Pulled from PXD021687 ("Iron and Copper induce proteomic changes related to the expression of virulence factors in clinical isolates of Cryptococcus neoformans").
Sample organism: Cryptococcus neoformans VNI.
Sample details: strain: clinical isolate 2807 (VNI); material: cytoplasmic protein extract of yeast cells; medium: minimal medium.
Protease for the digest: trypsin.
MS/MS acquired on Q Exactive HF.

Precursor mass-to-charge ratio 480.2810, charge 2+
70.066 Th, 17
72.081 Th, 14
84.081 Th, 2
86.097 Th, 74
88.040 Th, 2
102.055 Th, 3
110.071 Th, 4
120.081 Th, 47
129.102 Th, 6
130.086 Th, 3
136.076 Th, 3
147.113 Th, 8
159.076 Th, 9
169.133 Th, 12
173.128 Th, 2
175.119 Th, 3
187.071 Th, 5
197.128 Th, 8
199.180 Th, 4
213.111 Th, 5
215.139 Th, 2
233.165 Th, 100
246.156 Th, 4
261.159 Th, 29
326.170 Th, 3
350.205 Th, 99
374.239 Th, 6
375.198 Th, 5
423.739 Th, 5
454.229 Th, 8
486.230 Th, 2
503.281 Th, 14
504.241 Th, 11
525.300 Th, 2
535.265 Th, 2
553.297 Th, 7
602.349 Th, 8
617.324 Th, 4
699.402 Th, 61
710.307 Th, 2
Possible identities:
1) LFPVEGAVK [0.99]
Molecular formula: C46H74N10O12 | Share of listed intensity explained: 88% | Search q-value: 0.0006
Ions assigned: 70.066 is imm P, 72.081 is imm V, 84.081 is imm K-NH3, 86.097 is imm L/I, 102.055 is imm E, 120.081 is imm F, 129.102 is y1-H2O, 130.086 is y1-NH3, 147.113 is y1, 169.133 is int(PV-CO), 197.128 is int(PV), 233.165 is a2, 261.159 is b2, 326.170 is int(PVE), 350.205 is y7^2+, 374.239 is y4, 423.739 is y8^2+, 454.229 is int(PVEGA), 503.281 is y5, 553.297 is int(PVEGAV), 602.349 is y6, 699.402 is y7
Likely co-fragmented peptide: DAALHDSLLEEAR, 3+, precursor 480.58. Ions: 175.119 is y1, 187.071 is b2, 246.156 is y2, 375.198 is y3, 504.241 is y4, 617.324 is y5, 710.307 is b7